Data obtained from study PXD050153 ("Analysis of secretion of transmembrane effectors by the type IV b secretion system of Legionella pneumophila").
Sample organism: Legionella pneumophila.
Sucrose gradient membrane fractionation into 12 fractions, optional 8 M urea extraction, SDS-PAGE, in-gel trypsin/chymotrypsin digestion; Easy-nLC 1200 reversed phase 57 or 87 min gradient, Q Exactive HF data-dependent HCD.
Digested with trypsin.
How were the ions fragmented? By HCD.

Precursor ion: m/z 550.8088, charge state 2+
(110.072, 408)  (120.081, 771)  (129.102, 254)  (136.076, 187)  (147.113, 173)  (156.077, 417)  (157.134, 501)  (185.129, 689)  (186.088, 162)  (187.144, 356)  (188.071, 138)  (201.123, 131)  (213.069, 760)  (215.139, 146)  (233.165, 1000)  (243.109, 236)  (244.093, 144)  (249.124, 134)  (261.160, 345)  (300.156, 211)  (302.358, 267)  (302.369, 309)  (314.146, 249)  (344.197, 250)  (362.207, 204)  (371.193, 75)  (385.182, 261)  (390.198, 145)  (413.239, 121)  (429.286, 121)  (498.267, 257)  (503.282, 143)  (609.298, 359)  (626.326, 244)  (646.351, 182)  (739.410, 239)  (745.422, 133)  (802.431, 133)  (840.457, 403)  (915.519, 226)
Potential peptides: {"LFTIQLAASH": "confident, 99%"}
Modifications: none
Calculated mass: 1099.6026 Da
Cleavages seen: 8 of 9
Neutral mass: 1099.603 Da
Termini: one end was not made by the enzyme
Residues the ladder does not order: L1-F2
Peak identities: 110.072 is H immonium | 120.081 is F immonium | 156.077 is y_1 | 157.134 is int(LA-CO) | 185.129 is int(LA) | 187.144 is int(TI-CO) | 215.139 is int(TI) | 233.165 is a_2 | 243.109 is y_2 | 249.124 is int(FT) | 261.160 is b_2 | 314.146 is y_3 | 344.197 is b_3-H2O | 362.207 is b_3 | 385.182 is y_4 | 498.267 is y_5 | 609.298 is y_6-NH3 | 626.326 is y_6 | 739.410 is y_7 | 840.457 is y_8